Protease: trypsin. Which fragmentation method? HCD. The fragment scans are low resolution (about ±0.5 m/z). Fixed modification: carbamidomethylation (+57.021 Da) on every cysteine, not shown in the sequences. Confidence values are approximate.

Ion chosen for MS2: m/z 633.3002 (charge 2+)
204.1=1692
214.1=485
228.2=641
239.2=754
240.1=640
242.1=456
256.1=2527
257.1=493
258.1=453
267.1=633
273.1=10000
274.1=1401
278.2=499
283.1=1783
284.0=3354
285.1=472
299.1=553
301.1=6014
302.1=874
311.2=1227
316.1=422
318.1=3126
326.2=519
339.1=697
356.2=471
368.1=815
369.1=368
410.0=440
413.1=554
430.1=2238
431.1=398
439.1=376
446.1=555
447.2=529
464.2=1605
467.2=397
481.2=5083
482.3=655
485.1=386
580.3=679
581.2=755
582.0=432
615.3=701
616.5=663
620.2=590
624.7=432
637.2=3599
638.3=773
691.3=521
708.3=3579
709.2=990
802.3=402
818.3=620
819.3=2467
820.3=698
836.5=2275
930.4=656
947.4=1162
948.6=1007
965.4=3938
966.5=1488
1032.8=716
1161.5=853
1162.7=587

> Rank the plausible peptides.
NWEQAGVYNGK (near certain, 99%)

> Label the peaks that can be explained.
273.1 is a2 | 301.1 is b2 | 481.2 is y4 | 965.4 is y9 | 637.2 is y6 | 708.3 is y7 | 284.0 is b2-NH3 | 318.1 is y3 | 819.3 is y8-NH3 | 836.5 is y8 | 430.1 is b3 | 283.1 is b2-H2O | 204.1 is y2 | 464.2 is y4-NH3 | 966.5 is y9 iso1 | 947.4 is y9-H2O | 709.2 is y7 iso1 | 638.3 is y6 iso1 | 820.3 is y8-NH3 iso1 | 580.3 is y5 | 930.4 is b8-H2O | 482.3 is y4 iso1 | 620.2 is y6-NH3 | 413.1 is b3-NH3 | 691.3 is y7-NH3 | 431.1 is b3 iso1

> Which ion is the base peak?
m/z 273.1, ion a2, the first 2 residues (NW), charge 1+, minus CO.